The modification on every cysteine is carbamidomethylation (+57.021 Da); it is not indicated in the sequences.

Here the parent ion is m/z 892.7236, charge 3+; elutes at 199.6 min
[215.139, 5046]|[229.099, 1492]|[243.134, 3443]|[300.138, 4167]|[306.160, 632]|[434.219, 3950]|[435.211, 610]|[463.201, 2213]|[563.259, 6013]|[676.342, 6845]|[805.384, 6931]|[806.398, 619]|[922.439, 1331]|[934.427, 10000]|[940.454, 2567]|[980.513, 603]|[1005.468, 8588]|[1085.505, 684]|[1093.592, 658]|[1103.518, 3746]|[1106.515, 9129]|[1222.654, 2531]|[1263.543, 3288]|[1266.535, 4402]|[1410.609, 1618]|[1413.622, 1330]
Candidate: ELVDAGHAFYCFCTAEELEQMR
Est. probability: 99%
Competing matches: none close
Species: Pseudomonas putida; Residues whose order the peaks leave open: E1-L2, V3-F9, M21-R22
Identified fragments:
  306.160 y2 +MR
  434.219 y3 +Q
  563.259 y4 +E
  676.342 y5 +L
  805.384 y6 +E
  934.427 y7 +E
  1005.468 y8 +A
  1106.515 y9 +T
  1266.535 y10 +C
  1413.622 y11 +F
  243.134 b2 +EL
  940.454 b9
  1103.518 b10 +Y
  1263.543 b11 +C
  1410.609 b12 +F
  922.439 b9-H2O
  1085.505 b10-H2O
  215.139 a2

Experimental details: The biological source of the sample is Pseudomonas putida KT2440. Conditions of this sample: strain: PaW85 (KT2440 isogenic); material: whole cells; genotype: rluA deletion; medium: M9 glucose + casamino acids; time: mid-log phase. Peptides were produced with trypsin as the protease. Instrument of acquisition: LTQ Orbitrap XL.